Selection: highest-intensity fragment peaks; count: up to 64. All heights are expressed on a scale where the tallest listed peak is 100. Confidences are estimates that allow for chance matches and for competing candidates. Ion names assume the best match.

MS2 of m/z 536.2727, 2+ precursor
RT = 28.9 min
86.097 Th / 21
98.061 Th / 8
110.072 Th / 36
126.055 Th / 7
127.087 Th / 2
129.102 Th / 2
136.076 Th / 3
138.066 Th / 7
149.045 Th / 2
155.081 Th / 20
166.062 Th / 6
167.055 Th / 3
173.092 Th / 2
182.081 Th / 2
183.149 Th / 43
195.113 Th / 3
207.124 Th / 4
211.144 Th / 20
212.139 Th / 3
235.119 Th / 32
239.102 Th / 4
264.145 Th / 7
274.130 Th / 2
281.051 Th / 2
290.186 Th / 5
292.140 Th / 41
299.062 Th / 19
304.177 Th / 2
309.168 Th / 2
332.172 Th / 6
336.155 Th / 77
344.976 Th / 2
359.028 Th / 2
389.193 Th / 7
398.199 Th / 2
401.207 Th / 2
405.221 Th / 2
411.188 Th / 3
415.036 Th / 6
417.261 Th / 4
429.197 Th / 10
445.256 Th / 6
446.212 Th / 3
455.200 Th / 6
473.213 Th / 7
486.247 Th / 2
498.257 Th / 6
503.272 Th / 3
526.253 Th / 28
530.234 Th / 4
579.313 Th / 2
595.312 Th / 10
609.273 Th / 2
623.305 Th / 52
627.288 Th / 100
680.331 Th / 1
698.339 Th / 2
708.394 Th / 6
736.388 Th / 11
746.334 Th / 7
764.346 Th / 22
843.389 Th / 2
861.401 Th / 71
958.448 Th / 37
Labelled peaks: 182.08 = y1 | 239.10 = y2 | 336.16 = y3 | 473.21 = y4 | 530.23 = y5 | 627.29 = y6 | 764.35 = y7 | 861.40 = y8 | 958.45 = y9 | 211.14 = b2 | 445.26 = b4 | 736.39 = b7 | 455.20 = y4-H2O | 290.19 = b3-H2O | 183.15 = a2 | 417.26 = a4 | 708.39 = a7 | 127.09 = internal PG-CO | 155.08 = internal PG | 195.11 = internal PP | 207.12 = internal PH-CO | 235.12 = internal PH | 292.14 = internal HPG | 332.17 = internal PPH | 389.19 = internal PHPG | 429.20 = internal HPGH | 446.21 = internal PGHPG | 486.25 = internal PPHPG | 526.25 = internal PHPGH | 623.31 = internal PPHPGH | 86.10 = immonium L/I | 110.07 = immonium H | 136.08 = immonium Y
Plausible peptides:
1. LPPHPGHPGY, probability 0.99
Calculated monoisotopic mass: 1070.5298 Da
Precursor mass error: +1.0 ppm
Explained intensity: 85%
Cleavages seen: 9 of 9
Neutral mass: 1070.531 Da

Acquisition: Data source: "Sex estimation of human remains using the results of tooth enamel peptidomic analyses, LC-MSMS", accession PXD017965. The sample derives from Homo sapiens. Recorded for this sample: material: tooth enamel (archaeological remains). Protease treatment was omitted before the peptides were measured. The instrument was Q Exactive.